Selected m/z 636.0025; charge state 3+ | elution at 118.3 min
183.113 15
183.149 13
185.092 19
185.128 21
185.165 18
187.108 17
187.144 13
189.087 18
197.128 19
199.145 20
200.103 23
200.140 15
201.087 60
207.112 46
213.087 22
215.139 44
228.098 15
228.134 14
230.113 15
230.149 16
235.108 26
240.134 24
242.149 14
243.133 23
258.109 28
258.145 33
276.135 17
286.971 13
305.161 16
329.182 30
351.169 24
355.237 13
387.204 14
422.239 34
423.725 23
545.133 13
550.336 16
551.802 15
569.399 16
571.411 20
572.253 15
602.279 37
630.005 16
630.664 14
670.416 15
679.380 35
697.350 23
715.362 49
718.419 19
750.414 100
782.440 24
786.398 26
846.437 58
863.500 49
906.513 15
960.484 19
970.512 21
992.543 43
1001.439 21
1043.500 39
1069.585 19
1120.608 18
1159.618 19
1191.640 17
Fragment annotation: {"750.414": "y6", "715.362": "b6", "863.500": "y7", "992.543": "y8", "1043.500": "b9", "602.279": "b5", "679.380": "y5", "422.239": "y3", "258.145": "y2-NH3", "329.182": "int(AEK)", "786.398": "b7", "697.350": "b6-H2O", "189.087": "a2", "1120.608": "y9", "1191.640": "y10", "630.005": "p-H2O+++", "550.336": "y4", "551.802": "y9-H2O++"}
Call: DTKEQIAQEIAEKFQK
Confidence in the match: confident, 99%
Chemical formula: C83H136N22O29
Intensity explained: 38%
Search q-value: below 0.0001
Source protein: Large ribosomal subunit protein uL10 (rplJ, Q8KG17)
Order not shown by the fragments: D1-Q5, F14-K16

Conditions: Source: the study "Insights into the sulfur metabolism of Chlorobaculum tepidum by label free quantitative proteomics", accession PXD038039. Sample from Chlorobaculum tepidum TLS. Recorded for this sample: material: whole cell lysate; time: 20 hours post incubation. Proteins were subjected to digestion with trypsin. Fragmented using HCD.